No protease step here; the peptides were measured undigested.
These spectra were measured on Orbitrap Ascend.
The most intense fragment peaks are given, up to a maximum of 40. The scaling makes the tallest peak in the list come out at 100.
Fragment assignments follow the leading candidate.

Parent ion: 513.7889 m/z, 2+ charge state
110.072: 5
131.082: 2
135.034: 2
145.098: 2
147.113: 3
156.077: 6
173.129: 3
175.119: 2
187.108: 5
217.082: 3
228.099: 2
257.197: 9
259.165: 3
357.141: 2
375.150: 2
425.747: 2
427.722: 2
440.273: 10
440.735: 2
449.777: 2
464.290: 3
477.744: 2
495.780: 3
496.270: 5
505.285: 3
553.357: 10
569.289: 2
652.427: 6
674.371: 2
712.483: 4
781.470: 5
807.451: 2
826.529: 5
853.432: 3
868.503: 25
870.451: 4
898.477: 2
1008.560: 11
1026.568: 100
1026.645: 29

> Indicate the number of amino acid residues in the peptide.
Residue count: 9.

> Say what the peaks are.
y1 (147.113) | y3 (440.273) | y4 (553.357) | y5 (652.427) | y6 (781.470) | y7 (868.503) | b4 (375.150) | b8++ (440.735) | y7-H2O++ (425.747) | b3-H2O (228.099) | b4-H2O (357.141) | b6-H2O (569.289) | a2 (131.082) | p (1026.568) | immonium H (110.072)

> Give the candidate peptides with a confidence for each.
1) GTSEVIHRK [99%]

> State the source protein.
Paired amphipathic helix protein Sin3a (SIN3A, Q96ST3), residues 659 to 667.

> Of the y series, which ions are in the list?
y1, y3, y4, y5, y6 and y7.

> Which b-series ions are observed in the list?
b4 and b8.